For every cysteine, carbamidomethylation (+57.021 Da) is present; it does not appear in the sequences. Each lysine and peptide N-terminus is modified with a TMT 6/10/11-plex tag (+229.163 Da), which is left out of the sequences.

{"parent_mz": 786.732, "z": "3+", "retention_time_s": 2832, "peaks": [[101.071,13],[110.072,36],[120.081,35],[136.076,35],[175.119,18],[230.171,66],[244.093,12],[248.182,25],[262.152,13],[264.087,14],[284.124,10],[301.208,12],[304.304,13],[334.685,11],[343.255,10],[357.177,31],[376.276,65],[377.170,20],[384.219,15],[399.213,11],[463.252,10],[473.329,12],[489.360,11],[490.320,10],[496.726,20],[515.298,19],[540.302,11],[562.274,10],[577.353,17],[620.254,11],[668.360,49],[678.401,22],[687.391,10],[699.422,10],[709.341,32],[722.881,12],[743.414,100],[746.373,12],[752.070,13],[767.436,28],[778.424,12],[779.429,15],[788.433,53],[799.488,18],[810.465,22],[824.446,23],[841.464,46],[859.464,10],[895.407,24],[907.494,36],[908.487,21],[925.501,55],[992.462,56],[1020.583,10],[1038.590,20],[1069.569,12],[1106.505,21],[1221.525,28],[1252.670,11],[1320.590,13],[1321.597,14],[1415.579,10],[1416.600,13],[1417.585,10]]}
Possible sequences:
  YFQVGTIVDNPADFYHSR 0.99
Matched intensity: 49%
Backbone bonds with an ion: 15 of 17
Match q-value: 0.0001
Protein: Deoxynucleotidyltransferase, terminal, interacting protein 2 (Dnttip2, D3ZHM7)
Location: 692-709
Species: Rattus norvegicus
Measured neutral mass: 2357.174 Da
Order not shown by the fragments: Y1-F2, A12-D13
Peak annotations:
* 101.071 = immonium Q
* 110.072 = immonium H
* 120.081 = immonium F
* 136.076 = immonium Y
* 175.119 = y1+
* 230.171 = whole tag
* 262.152 = y2+
* 284.124 = int PAD
* 399.213 = y3+
* 496.726 = y8++
* 540.302 = b2+
* 562.274 = y4+
* 668.360 = b3+
* 709.341 = y5+
* 767.436 = b4+
* 824.446 = b5+
* 895.407 = y7+
* 907.494 = b6-H2O+
* 925.501 = b6+
* 992.462 = y8+
* 1020.583 = b7-H2O+
* 1038.590 = b7+
* 1106.505 = y9+
* 1221.525 = y10+
* 1252.670 = b9+
* 1320.590 = y11+
* 1321.597 = y11+ isotope

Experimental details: The material is from Rattus norvegicus. Experimental condition: material: adenohypophysis; multiplexed conditions: negative control and GnRH (gonadorelin) treated. Protease for the digest: trypsin. MS/MS on Q Exactive HF, fragmentation by HCD.